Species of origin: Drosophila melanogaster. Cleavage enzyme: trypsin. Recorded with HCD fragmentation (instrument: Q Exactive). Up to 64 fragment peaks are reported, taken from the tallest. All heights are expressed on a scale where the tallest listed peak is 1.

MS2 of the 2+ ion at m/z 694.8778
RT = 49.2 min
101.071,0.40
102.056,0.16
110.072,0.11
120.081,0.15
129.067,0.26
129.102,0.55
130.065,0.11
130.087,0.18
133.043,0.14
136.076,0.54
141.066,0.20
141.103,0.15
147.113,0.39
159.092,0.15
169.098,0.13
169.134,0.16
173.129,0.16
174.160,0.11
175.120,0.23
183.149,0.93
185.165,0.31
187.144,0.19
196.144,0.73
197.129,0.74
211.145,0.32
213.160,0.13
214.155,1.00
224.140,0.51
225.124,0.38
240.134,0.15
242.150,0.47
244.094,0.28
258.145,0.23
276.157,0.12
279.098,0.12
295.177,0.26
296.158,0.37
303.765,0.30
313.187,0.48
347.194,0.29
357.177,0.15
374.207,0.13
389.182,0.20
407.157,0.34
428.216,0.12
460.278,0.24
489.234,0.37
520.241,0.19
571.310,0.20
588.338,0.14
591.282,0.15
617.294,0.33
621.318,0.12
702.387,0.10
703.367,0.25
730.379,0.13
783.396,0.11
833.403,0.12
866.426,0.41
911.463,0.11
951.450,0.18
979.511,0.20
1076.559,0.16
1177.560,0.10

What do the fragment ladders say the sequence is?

The neutral mass calculated from the precursor m/z 694.8778 and charge 2+ is 1387.741 Da.

Series: y; read from: C-terminus; start: water plus a proton (19.018):
y1 147.113: +128.095 = K
y2 276.157: +129.044 = E
y3 347.194: +71.037 = A
y4 460.278: +113.084 = L/I
y5 588.338: +128.060 = Q
y6 703.367: +115.029 = D
y7 866.426: +163.059 = Y
y8 979.511: +113.085 = L/I
y9 1076.559: +97.048 = P
Last y ion to whole peptide (MH+): 312.19 = a mass that would fit R + R

The b-ion series, read from the N-terminus, with a start of 1.007 (one proton):
b2 242.150: +241.143 = tentatively L/I + Q, order unknown
b3 313.187: +71.037 = A

Together the steps give {241.143}APLYDQLAEK, with each open stretch written as its mass. Each L may be isoleucine.

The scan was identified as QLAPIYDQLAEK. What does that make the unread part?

241.143 = QL (calculated 241.143)
Calculated mass 1387.735 Da; observed 1387.741 Da.

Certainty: near certain
Fragment annotation:
a1: 101.071
imm. E: 102.056
y1-H2O: 129.102
y1-NH3: 130.087
imm. Y: 136.076
int. AP-CO: 141.103
y1: 147.113
int. AP: 169.098
int. PI-CO: 183.149
int. PI: 211.145
a2: 214.155
b2-H2O: 224.140
b2-NH3: 225.124
b2: 242.150
int. DQ: 244.094
y2-H2O: 258.145
y2: 276.157
int. YD: 279.098
b3-H2O: 295.177
b3-NH3: 296.158
b3: 313.187
y3: 347.194
int. DQL: 357.177
int. PIY: 374.207
int. YDQ: 407.157
int. DQLA: 428.216
y4: 460.278
int. PIYD: 489.234
int. IYDQ: 520.241
y5-NH3: 571.310
y5: 588.338
int. PIYDQ: 617.294
y6: 703.367
int. PIYDQL: 730.379
b7-H2O: 783.396
y7: 866.426
b8-H2O: 911.463
y8: 979.511
y9: 1076.559